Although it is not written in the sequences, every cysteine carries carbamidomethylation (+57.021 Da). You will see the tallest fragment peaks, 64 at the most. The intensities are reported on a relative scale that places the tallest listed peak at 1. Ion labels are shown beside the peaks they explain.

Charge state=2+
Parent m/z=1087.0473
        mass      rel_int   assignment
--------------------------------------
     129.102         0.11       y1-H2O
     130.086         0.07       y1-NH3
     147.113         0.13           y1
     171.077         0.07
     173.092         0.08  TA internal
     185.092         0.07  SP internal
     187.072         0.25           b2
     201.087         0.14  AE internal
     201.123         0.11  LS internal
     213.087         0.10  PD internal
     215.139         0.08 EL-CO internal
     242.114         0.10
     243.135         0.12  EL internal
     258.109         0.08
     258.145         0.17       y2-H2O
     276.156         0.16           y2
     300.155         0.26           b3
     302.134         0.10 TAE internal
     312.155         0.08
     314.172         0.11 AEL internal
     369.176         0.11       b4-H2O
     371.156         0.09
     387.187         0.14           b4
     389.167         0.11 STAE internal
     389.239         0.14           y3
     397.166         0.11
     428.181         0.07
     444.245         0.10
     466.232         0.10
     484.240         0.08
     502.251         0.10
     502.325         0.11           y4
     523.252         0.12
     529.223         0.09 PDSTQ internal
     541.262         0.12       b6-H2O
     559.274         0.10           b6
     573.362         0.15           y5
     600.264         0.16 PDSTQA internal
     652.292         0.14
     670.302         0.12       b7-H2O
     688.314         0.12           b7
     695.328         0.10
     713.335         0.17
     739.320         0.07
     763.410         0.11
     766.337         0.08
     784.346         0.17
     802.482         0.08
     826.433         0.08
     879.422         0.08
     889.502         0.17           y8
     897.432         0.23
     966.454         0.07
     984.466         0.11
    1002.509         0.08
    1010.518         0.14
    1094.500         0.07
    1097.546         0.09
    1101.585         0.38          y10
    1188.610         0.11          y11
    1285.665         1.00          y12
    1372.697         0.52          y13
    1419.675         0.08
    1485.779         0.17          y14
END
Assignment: GELSTAELSPSPDSTQALIEK (high, 99%)
Mods: none
Elemental formula: C92H153N23O37
Theoretical neutral mass: 2172.0798 Da
Precursor error: +0.1 ppm
Share of listed intensity explained: 66%
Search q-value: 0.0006
Precursor neutral mass: 2172.080 Da
Stretches of unproven order: G1-E2, T5-A6, P12-D13, S14-Q16

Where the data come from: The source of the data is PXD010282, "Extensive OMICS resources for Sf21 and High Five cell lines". The study's record names Spodoptera frugiperda and Trichoplusia ni. The sample: strain: Sf21; material: cells; extract: tryptic peptides, high pH reversed-phase prefractionated; method: MaxQuant Andromeda peak list, HCD FTMS. Digested with trypsin. The software merged each recognised isotope cluster into one peak at charge 1.